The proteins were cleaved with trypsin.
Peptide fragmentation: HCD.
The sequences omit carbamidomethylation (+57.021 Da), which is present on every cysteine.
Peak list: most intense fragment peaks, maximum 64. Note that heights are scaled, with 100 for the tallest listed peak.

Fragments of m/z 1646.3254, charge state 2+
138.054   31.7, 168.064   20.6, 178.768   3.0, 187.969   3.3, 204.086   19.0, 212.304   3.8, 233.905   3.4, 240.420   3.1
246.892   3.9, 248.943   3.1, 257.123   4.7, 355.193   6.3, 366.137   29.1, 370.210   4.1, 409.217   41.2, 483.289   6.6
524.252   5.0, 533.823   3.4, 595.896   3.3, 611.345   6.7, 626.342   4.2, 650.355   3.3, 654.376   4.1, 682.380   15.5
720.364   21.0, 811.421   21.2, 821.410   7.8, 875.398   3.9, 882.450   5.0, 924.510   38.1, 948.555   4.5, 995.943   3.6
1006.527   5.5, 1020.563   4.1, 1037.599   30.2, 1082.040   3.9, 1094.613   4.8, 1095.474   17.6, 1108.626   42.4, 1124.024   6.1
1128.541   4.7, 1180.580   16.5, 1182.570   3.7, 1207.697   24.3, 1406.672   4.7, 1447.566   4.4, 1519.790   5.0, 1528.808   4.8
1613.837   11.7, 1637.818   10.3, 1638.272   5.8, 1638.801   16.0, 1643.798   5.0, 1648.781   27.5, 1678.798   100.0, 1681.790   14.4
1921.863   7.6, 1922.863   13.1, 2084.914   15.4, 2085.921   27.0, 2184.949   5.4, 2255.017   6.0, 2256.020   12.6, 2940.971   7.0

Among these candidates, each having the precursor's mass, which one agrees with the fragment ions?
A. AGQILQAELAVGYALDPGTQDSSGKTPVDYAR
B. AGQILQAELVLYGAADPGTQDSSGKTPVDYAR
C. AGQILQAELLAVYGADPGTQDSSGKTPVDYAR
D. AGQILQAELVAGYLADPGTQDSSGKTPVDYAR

Option C: AGQILQAELLAVYGADPGTQDSSGKTPVDYAR.

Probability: 99%
Fragment matches: 257.123 is b3+; 370.210 is b4+; 409.217 is y3+; 483.289 is b5+; 524.252 is y4+; 611.345 is b6+; 682.380 is b7+; 720.364 is y6+; 811.421 is b8+; 821.410 is y7+; 924.510 is b9+; 1006.527 is y9+; 1020.563 is b10-NH3+; 1037.599 is b10+; 1108.626 is b11+; 1180.580 is y11+; 1207.697 is b12+; 1406.672 is y13-NH3+; 1613.837 is b16+; 1637.818 is p-NH3++; 1678.798 is y16+; 1921.863 is y19+; 1922.863 is y19+ isotope; 2084.914 is y20+; 2085.921 is y20+ isotope; 2255.017 is y22+; 2256.020 is y22+ isotope